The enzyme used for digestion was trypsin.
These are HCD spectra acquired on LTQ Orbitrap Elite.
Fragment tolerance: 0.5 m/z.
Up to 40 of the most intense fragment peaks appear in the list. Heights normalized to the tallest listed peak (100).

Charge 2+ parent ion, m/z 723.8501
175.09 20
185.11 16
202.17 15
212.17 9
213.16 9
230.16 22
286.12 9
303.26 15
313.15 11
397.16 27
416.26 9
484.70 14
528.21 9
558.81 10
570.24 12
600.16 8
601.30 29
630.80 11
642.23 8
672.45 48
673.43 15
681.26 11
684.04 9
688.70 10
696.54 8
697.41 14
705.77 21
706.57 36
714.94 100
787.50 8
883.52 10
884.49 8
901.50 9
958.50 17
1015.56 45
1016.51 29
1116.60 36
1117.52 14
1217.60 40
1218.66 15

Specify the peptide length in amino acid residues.
The peptide is 14 residues long.

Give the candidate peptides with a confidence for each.
QTTTGGNDAGQIQR
Posterior probability: 99%
Alternative assignments: none in contention

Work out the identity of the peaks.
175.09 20 y1
185.11 16 none
202.17 15 a2
212.17 9 b2-H2O
213.16 9 none
230.16 22 b2
286.12 9 y2-NH3
303.26 15 y2 or a3
313.15 11 b3-H2O
397.16 27 none
416.26 9 y3
484.70 14 none
528.21 9 b6-H2O
558.81 10 y11++
570.24 12 none
600.16 8 none
601.30 29 y5
630.80 11 none
642.23 8 b7-H2O
672.45 48 y6
673.43 15 y6 iso1
681.26 11 none
684.04 9 none
688.70 10 none
696.54 8 none
697.41 14 none
705.77 21 none
706.57 36 none
714.94 100 prec-H2O++
787.50 8 y7
883.52 10 y8-H2O
884.49 8 none
901.50 9 y8
958.50 17 y9
1015.56 45 y10
1016.51 29 y10 iso1
1116.60 36 y11
1117.52 14 y11 iso1
1217.60 40 y12
1218.66 15 y12 iso1

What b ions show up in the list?
b2.

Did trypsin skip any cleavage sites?
No missed sites.